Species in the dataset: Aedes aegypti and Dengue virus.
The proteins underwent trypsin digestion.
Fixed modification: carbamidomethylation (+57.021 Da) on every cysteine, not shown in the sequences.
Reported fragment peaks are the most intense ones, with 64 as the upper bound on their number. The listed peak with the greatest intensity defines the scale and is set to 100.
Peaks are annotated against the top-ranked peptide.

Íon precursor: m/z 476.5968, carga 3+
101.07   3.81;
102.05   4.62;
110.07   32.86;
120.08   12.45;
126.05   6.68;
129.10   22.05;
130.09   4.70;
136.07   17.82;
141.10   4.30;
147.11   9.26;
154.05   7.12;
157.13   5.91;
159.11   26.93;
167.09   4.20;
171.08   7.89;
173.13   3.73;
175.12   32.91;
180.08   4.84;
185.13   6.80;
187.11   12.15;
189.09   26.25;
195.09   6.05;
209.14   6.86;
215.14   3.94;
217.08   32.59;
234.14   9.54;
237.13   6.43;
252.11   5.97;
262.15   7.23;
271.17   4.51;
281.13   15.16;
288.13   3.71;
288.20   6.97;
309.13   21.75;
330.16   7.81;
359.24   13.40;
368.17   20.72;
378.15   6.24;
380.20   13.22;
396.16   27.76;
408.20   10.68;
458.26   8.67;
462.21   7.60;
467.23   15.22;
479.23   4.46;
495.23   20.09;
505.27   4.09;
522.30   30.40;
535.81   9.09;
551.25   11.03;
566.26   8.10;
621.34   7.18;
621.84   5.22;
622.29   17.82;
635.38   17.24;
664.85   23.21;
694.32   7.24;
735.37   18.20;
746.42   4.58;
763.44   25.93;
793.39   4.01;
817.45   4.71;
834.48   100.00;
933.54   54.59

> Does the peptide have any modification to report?
No, none.

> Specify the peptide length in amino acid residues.
It has 14 residues.

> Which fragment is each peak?
175.12 y1 +R
288.20 y2 +I
359.24 y3 +A
522.30 y4 +Y
635.38 y5 +I
763.44 y6 +Q
834.48 y7 +A
933.54 y8 +V
535.81 y9(2+) +H
664.85 y13(2+)
187.11 b2 +VS
495.23 b6
793.39 b9 +VAQ
271.17 y2-NH3
505.27 y4-NH3
746.42 y6-NH3
817.45 y7-NH3
159.11 a2
467.23 a6
157.13 int(AI-CO)
167.09 int(GH-CO)
185.13 int(AI)
195.09 int(GH)
209.14 int(HV-CO)
237.13 int(HV)
252.11 int(GGH)
309.13 int(GGGH)
101.07 immonium Q
110.07 immonium H
136.07 immonium Y

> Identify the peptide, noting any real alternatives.
VSGGGHVAQIYAIR [almost certain]

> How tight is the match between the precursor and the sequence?
The error is +0.3 ppm, given a calculated m/z of 476.5966.